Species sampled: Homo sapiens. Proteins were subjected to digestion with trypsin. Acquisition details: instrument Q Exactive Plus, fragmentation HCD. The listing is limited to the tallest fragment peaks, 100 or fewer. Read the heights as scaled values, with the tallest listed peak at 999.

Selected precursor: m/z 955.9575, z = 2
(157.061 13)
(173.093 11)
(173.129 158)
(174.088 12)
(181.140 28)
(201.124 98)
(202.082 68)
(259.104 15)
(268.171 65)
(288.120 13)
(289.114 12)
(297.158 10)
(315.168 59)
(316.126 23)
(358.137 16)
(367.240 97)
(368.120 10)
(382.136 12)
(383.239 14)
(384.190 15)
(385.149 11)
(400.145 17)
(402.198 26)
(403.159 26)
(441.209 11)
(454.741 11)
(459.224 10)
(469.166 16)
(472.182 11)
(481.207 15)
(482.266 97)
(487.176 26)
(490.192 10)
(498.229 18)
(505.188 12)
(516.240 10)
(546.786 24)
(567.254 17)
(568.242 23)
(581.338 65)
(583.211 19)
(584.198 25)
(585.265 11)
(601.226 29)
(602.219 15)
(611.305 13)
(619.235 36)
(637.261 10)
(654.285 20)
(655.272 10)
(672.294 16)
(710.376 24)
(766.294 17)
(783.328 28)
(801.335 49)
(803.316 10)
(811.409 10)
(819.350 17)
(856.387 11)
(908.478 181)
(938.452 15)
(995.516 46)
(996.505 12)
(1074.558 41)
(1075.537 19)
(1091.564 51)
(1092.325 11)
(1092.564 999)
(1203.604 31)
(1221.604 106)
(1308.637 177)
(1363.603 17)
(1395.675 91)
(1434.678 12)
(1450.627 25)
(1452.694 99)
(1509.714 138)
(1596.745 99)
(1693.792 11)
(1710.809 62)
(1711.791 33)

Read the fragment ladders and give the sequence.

Precursor m/z 955.9575 at 2+ works out to 1909.900 Da neutral mass.

y series, C-terminal residue first, counted from water plus a proton (19.018):
y1 181.140: +162.122 = R(+6.02)
y2 268.171: +87.031 = S
y3 367.240: +99.069 = V
y4 482.266: +115.026 = D
y5 581.338: +99.072 = V
y6 710.376: +129.038 = E
y8 908.478: +198.102 = perhaps P + T (order unknown)
y9 995.516: +87.038 = S
y10 1092.564: +97.048 = P
y11 1221.604: +129.040 = E
y12 1308.637: +87.033 = S
y13 1395.675: +87.038 = S
y14 1452.694: +57.019 = G
y15 1509.714: +57.020 = G
y16 1596.745: +87.031 = S
MH+ minus the last y ion: 314.16 = perhaps K + W (order unknown)

b ladder, read from the N-terminal end, beginning with a proton (1.007):
b2 201.124: +200.117 = perhaps L/I + S, or T + V (order unknown)
b3 315.168: +114.044 = N
b4 402.198: +87.030 = S
b5 459.224: +57.026 = G
b6 516.240: +57.016 = G
b 819.350: +303.110 = a gap, left open

Putting the steps together: [200.117]NSGGSSEPS[198.102]EVDVSR[+6.0201]. This is not a full sequence.

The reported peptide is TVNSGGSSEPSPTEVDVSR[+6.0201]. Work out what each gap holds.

- TV: calculated 200.116, observed 200.117
- PT: calculated 198.100, observed 198.102
The whole peptide comes to 1909.896 Da, against 1909.900 measured.

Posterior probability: 99%
Explained peaks:
181.140 y1
268.171 y2
367.240 y3
482.266 y4
581.338 y5
710.376 y6
908.478 y8
995.516 y9
1092.564 y10
546.786 y10²⁺
1221.604 y11
611.305 y11²⁺
1308.637 y12
1395.675 y13
1452.694 y14
1509.714 y15
1596.745 y16
1710.809 y17
201.124 b2
315.168 b3
402.198 b4
459.224 b5
516.240 b6
819.350 b9
1074.558 y10-H2O
1075.537 y10-NH3
1203.604 y11-H2O
1434.678 y14-H2O
297.158 b3-H2O
384.190 b4-H2O
441.209 b5-H2O
498.229 b6-H2O
585.265 b7-H2O
672.294 b8-H2O
801.335 b9-H2O
173.129 a2
174.088 int NS-CO
202.082 int NS
259.104 int NSG
289.114 int SGGS
316.126 int NSGG